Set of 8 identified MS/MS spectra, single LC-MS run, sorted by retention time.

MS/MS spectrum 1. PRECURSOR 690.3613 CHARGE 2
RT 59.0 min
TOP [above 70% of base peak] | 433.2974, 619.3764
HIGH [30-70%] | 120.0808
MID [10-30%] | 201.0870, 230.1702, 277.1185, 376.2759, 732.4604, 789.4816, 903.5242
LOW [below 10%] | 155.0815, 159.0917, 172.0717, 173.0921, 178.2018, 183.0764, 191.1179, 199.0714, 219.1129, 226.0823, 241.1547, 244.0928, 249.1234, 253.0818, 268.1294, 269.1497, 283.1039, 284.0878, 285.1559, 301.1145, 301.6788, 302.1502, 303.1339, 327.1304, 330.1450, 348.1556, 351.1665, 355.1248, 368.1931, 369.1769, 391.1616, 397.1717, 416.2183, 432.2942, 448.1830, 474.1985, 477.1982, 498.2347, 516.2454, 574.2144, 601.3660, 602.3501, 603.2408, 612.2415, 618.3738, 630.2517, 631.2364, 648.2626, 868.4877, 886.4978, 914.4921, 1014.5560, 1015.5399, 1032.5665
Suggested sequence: EAFENGLWGK[TMT6plex] (secure, 99%)
Precursor neutral mass: 1378.708 Da
Marked peaks: 120.0808 (imm(F)), 159.0917 (imm(W)), 172.0717 (internal NG), 173.0921 (a2+), 183.0764 (b2-H2O+), 191.1179 (internal AF-CO), 201.0870 (b2+), 219.1129 (internal AF), 226.0823 (internal EN-H2O), 230.1702 (cleaved tag), 244.0928 (internal EN), 249.1234 (internal FE-CO), 277.1185 (internal FE), 283.1039 (internal ENG-H2O), 285.1559 (internal NGL), 301.1145 (internal ENG), 330.1450 (b3-H2O+), 348.1556 (b3+), 376.2759 (y1+), 391.1616 (internal FEN), 433.2974 (y2+), 448.1830 (internal FENG), 477.1982 (b4+), 574.2144 (b5-NH3+), 601.3660 (y3-H2O+), 602.3501 (y3-NH3+), 619.3764 (y3+), 630.2517 (b6-H2O+), 631.2364 (b6-NH3+), 648.2626 (b6+), 732.4604 (y4+), 789.4816 (y5+), 886.4978 (y6-NH3+), 903.5242 (y6+), 1014.5560 (y7-H2O+), 1015.5399 (y7-NH3+), 1032.5665 (y7+)

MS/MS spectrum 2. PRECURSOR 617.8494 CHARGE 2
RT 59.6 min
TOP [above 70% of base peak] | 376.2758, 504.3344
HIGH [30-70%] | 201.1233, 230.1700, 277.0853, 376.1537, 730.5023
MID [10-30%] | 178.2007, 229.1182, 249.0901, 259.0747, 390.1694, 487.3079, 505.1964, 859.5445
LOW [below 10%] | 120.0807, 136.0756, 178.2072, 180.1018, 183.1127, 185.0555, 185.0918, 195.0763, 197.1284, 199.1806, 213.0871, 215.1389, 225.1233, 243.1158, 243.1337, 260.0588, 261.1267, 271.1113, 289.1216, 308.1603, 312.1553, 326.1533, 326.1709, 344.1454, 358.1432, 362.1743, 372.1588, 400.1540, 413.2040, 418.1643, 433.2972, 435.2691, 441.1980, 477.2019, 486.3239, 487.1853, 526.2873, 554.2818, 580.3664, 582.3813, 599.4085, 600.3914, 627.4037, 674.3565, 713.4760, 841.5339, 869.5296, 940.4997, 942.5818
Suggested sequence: DIM[Oxidation]ELLQK[TMT6plex] (secure, 99%)
Precursor neutral mass: 1233.684 Da
Marked peaks: 201.1233 (a2+), 215.1389 (internal EL-CO), 225.1233 (internal EL-H2O), 229.1182 (b2+), 230.1700 (cleaved tag), 243.1337 (internal EL), 249.0901 (internal M[Oxidation]E-CO), 259.0747 (internal M[Oxidation]E-H2O), 261.1267 (internal IM[Oxidation]), 277.0853 (internal M[Oxidation]E), 312.1553 (b3-CH4SO+), 358.1432 (b3-H2O+), 372.1588 (internal IM[Oxidation]E-H2O), 376.1537 (b3+), 376.2758 (y1+), 390.1694 (internal IM[Oxidation]E), 441.1980 (b4-CH4SO+), 477.2019 (a4+), 486.3239 (y2-H2O+), 487.1853 (b4-H2O+), 487.3079 (y2-NH3+), 504.3344 (y2+), 505.1964 (b4+), 554.2818 (b5-CH4SO+), 599.4085 (y3-H2O+), 600.3914 (y3-NH3+), 713.4760 (y4-NH3+), 730.5023 (y4+), 841.5339 (y5-H2O+), 859.5445 (y5+), 942.5818 (y6-CH4SO+)

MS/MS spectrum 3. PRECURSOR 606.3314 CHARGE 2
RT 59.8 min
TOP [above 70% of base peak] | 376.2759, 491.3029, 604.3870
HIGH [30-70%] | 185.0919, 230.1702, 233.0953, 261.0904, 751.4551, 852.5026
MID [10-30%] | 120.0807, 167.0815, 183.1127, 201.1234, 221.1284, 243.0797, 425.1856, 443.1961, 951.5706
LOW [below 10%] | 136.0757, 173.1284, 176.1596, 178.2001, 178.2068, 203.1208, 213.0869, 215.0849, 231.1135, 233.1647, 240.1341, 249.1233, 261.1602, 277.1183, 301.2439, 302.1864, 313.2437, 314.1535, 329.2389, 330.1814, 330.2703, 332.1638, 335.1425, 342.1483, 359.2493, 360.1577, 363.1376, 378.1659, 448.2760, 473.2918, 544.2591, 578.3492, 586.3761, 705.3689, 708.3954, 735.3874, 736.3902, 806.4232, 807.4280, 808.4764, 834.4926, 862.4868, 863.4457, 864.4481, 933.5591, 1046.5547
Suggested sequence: EMVTFLDK[TMT6plex] (secure, 99%)
Precursor neutral mass: 1210.648 Da
Marked peaks: 120.0807 (imm(F)), 173.1284 (internal VT-CO), 183.1127 (internal VT-H2O), 201.1234 (internal VT), 221.1284 (internal TF-CO), 230.1702 (cleaved tag), 231.1135 (internal TF-H2O), 233.0953 (a2+), 233.1647 (internal FL-CO), 243.0797 (b2-H2O+), 249.1233 (internal TF), 261.0904 (b2+), 261.1602 (internal FL), 332.1638 (a3+), 342.1483 (b3-H2O+), 359.2493 (y1-NH3+), 360.1577 (b3+), 376.2759 (y1+), 443.1961 (b4-H2O+), 473.2918 (y2-H2O+), 491.3029 (y2+), 586.3761 (y3-H2O+), 604.3870 (y3+), 751.4551 (y4+), 834.4926 (y5-H2O+), 852.5026 (y5+), 933.5591 (y6-H2O+), 951.5706 (y6+)

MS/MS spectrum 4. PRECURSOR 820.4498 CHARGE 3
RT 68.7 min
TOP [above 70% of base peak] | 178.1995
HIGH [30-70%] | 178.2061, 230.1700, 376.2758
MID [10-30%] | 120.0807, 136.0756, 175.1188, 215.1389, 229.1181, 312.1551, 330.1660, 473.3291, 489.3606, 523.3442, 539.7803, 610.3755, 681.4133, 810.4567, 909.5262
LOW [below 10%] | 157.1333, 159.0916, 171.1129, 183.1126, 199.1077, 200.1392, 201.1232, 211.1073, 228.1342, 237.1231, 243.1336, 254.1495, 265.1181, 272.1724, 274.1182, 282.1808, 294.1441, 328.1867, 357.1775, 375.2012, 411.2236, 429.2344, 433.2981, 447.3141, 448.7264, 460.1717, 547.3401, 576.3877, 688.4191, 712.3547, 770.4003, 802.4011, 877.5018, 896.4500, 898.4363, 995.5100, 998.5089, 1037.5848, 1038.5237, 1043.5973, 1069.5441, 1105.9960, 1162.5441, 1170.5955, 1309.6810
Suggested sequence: AAPLSRDPTEVTAIGAVEASFK[TMT6plex] (probable, 90%)
Precursor neutral mass: 2458.328 Da
Marked peaks: 120.0807 (imm(F)), 228.1342 (internal GAV), 230.1700 (cleaved tag), 282.1808 (internal APL), 312.1551 (internal TEV-H2O), 330.1660 (internal TEV), 357.1775 (internal GAVE), 376.2758 (y1+), 523.3442 (y2+), 610.3755 (y3+), 681.4133 (y4+), 810.4567 (y5+), 909.5262 (y6+), 1037.5848 (y8+), 1038.5237 (b10+), 1309.6810 (b13+)

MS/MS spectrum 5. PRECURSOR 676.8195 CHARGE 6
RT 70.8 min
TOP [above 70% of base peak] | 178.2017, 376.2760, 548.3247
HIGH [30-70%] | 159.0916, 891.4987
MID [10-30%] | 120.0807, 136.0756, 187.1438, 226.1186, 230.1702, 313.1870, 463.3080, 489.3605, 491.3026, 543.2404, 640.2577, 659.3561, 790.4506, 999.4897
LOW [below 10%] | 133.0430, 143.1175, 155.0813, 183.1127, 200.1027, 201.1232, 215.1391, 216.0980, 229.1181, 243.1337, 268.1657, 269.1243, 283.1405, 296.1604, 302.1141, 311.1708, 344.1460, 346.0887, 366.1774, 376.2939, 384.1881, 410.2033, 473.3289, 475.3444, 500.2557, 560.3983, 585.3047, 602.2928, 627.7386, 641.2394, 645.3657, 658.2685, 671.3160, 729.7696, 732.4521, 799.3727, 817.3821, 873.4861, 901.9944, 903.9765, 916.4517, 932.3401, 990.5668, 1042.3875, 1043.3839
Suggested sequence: QAIDDDC[Carbamidomethyl]NQTGQM[Oxidation]TAGLLDWPQGTFASQVTLEGDK[TMT6plex] (probable, 85%)
Precursor neutral mass: 4054.873 Da
Marked peaks: 120.0807 (imm(F)), 133.0430 (imm(C(cam))), 159.0916 (imm(W)), 183.1127 (internal VT-H2O), 187.1438 (internal TL-CO), 200.1027 (b2+), 201.1232 (internal VT), 215.1391 (internal TL), 216.0980 (internal SQ), 226.1186 (internal PQ), 229.1181 (internal ID), 230.1702 (cleaved tag), 243.1337 (internal LE), 283.1405 (internal PQG), 296.1604 (b3-NH3+), 302.1141 (internal DW), 313.1870 (b3+), 344.1460 (internal IDD), 346.0887 (internal DDD), 376.2760 (y1+), 384.1881 (internal PQGT), 410.2033 (b4-H2O+), 491.3026 (y2+), 543.2404 (b5+), 548.3247 (y3+), 602.2928 (internal PQGTFA), 640.2577 (b6-H2O+), 641.2394 (b6-NH3+), 658.2685 (b6+), 659.3561 (y4-H2O+), 790.4506 (y5+), 873.4861 (y6-H2O+), 891.4987 (y6+), 903.9765 (y15++), 932.3401 (b8+), 990.5668 (y7+), 1042.3875 (b9-H2O+), 1043.3839 (b9-H2O+ 13C)

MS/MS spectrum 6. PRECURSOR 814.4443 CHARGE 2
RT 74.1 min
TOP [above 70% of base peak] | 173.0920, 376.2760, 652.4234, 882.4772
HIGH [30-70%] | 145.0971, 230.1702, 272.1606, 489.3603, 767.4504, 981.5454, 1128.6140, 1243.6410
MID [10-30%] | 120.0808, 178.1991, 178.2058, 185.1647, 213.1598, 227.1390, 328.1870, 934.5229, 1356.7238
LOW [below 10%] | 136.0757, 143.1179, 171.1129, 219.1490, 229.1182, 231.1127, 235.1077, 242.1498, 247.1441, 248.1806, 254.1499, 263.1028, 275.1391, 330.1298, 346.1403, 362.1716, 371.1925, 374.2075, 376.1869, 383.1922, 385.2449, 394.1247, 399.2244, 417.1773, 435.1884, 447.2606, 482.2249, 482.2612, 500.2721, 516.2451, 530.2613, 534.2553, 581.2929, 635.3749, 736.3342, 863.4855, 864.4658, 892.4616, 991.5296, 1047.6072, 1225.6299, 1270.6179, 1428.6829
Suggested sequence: TAVLDFVDDYLK[TMT6plex] (secure, 99%)
Precursor neutral mass: 1626.874 Da
Marked peaks: 120.0808 (imm(F)), 136.0757 (imm(Y)), 143.1179 (internal AV-CO), 145.0971 (a2+), 171.1129 (internal AV), 173.0920 (b2+), 185.1647 (internal VL-CO), 213.1598 (internal VL), 219.1490 (internal FV-CO), 229.1182 (internal LD), 230.1702 (cleaved tag), 235.1077 (internal DF-CO), 247.1441 (internal FV), 254.1499 (b3-H2O+), 263.1028 (internal DF), 272.1606 (b3+), 328.1870 (internal VLD), 330.1298 (internal VDD), 362.1716 (internal DFV), 376.1869 (internal LDF), 376.2760 (y1+), 385.2449 (b4+), 394.1247 (internal DDY), 399.2244 (internal AVLD), 482.2612 (b5-H2O+), 489.3603 (y2+), 500.2721 (b5+), 652.4234 (y3+), 767.4504 (y4+), 864.4658 (y5-H2O+), 882.4772 (y5+), 981.5454 (y6+), 1128.6140 (y7+), 1225.6299 (y8-H2O+), 1243.6410 (y8+), 1356.7238 (y9+)

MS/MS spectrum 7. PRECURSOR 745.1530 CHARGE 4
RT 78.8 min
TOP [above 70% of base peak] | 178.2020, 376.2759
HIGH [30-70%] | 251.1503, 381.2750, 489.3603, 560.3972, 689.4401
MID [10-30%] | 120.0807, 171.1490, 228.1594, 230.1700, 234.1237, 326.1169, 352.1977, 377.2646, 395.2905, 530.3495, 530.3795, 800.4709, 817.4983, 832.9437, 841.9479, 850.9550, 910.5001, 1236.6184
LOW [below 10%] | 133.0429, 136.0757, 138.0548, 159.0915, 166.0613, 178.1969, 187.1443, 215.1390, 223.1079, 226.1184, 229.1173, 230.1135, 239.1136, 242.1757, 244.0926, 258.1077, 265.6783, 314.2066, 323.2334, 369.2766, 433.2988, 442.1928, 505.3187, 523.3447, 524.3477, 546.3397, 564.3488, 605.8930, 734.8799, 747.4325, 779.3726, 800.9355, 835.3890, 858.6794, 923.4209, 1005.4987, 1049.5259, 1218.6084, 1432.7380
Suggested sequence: IHTIVISVQHNEDITLEAM[Oxidation]QEALK[TMT6plex] (probable, 90%)
Precursor neutral mass: 2976.583 Da
Marked peaks: 187.1443 (internal TI-CO), 215.1390 (internal TI), 229.1173 (internal DI), 230.1135 (internal QE-CO), 230.1700 (cleaved tag), 239.1136 (internal HT), 244.0926 (internal NE), 251.1503 (b2+), 258.1077 (internal QE), 314.2066 (internal TIV), 352.1977 (b3+), 376.2759 (y1+), 489.3603 (y2+), 546.3397 (b5-H2O+), 560.3972 (y3+), 564.3488 (b5+), 689.4401 (y4+), 734.8799 (b13-H2O++), 800.4709 (y5-NH3+), 817.4983 (y5+), 841.9479 (b15-H2O++), 850.9550 (b15++), 1049.5259 (y16-NH3++), 1236.6184 (b22-NH3++)

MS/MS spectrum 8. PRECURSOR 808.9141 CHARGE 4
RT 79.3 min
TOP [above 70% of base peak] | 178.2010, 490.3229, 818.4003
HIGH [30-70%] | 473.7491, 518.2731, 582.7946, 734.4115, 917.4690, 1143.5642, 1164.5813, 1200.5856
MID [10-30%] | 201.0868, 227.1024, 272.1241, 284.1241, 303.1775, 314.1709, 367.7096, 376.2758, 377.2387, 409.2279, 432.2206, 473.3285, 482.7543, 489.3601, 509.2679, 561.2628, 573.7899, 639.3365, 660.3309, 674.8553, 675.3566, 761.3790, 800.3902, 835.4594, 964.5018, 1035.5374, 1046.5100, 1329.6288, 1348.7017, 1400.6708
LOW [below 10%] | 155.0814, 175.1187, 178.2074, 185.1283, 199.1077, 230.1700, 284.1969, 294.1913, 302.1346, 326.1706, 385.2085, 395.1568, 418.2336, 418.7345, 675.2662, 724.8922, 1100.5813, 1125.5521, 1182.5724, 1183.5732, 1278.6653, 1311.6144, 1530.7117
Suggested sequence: [TMT6plex]-FLPM[Oxidation]TEAELAVLAAEAEGPEVGTVEEQR at M+1 (probable, 95%)
Precursor neutral mass: 3231.627 Da (M+1 peak)
Marked peaks: 155.0814 (internal GP), 175.1187 (y1+), 185.1283 (internal LA), 199.1077 (internal PE-CO), 201.0868 (internal EA), 227.1024 (internal PE), 230.1700 (cleaved tag), 272.1241 (internal AAE), 284.1241 (internal EGP), 284.1969 (internal LAV), 302.1346 (internal TEA), 303.1775 (y2+), 314.1709 (internal AEL), 326.1706 (internal PEV), 377.2387 (b1+), 385.2085 (internal AELA), 432.2206 (y3+), 490.3229 (b2+), 561.2628 (y4+), 660.3309 (y5+), 675.2662 (internal PM[Oxidation]TEAE), 734.4115 (b4+), 761.3790 (y6+), 800.3902 (y7-H2O+), 818.4003 (y7+), 835.4594 (b5+), 917.4690 (y8+), 964.5018 (b6+), 1035.5374 (b7+), 1046.5100 (y9+), 1100.5813 (b8-CH4SO+), 1125.5521 (y10-H2O+), 1143.5642 (y10+), 1164.5813 (b8+), 1182.5724 (y11-H2O+), 1183.5732 (y11-H2O+ 13C), 1200.5856 (y11+), 1311.6144 (y12-H2O+), 1329.6288 (y12+), 1348.7017 (b10+), 1400.6708 (y13+)

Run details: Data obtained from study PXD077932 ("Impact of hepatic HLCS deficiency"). The analysed material came from Mus musculus. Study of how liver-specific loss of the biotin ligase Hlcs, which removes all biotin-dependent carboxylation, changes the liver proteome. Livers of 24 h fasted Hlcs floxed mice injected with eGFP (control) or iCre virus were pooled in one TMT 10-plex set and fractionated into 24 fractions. Sample conditions: run type: fraction series; material: liver; genotype: Hlcs floxed; time: 24 h fasted; tmt mix: eGFP-injected control and iCre-injected Hlcs liver knockout; fraction: 15. Proteolytic enzyme: trypsin. Setup: Orbitrap Fusion Lumos, HCD.